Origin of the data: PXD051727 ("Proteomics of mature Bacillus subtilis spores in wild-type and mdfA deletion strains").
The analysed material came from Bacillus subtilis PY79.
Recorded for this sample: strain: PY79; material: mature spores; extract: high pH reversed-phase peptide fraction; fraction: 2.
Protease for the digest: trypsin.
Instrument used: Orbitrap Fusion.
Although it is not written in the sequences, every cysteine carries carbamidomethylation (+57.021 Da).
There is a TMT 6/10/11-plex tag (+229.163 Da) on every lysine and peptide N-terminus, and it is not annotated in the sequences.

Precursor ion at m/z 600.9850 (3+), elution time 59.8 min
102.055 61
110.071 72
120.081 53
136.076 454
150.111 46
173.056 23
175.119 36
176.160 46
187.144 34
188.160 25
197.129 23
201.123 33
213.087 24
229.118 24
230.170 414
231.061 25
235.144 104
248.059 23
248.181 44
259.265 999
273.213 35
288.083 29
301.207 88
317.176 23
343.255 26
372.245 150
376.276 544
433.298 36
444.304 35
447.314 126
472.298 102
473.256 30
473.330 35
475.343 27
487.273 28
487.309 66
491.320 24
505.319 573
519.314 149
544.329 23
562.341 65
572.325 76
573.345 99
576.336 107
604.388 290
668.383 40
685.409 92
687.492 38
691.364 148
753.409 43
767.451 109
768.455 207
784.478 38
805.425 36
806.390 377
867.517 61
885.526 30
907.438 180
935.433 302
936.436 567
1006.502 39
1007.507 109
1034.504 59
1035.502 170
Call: AAFGN(deam)DEVYVEK
Probability: 99%
Source protein: Pyruvate carboxylase (pyc, Q9KWU4)
Location: 195-206
Observed mass: 1799.933 Da
Matched peaks: 102.055 immonium E | 120.081 immonium F | 136.076 immonium Y | 173.056 int(GN(deam)) | 201.123 int(EV-CO) | 229.118 int(EV) | 230.170 cleaved tag | 231.061 int(N(deam)D) | 273.213 a1+ | 288.083 int(GN(deam)D) | 301.207 b1+ | 372.245 b2+ | 376.276 y1+ | 487.309 y2-H2O+ | 491.320 a3+ | 505.319 y2+ | 519.314 b3+ | 576.336 b4+ | 604.388 y3+ | 691.364 b5+ | 767.451 y4+ | 806.390 b6+ | 907.438 a7+ | 935.433 b7+ | 1006.502 a8+ | 1034.504 b8+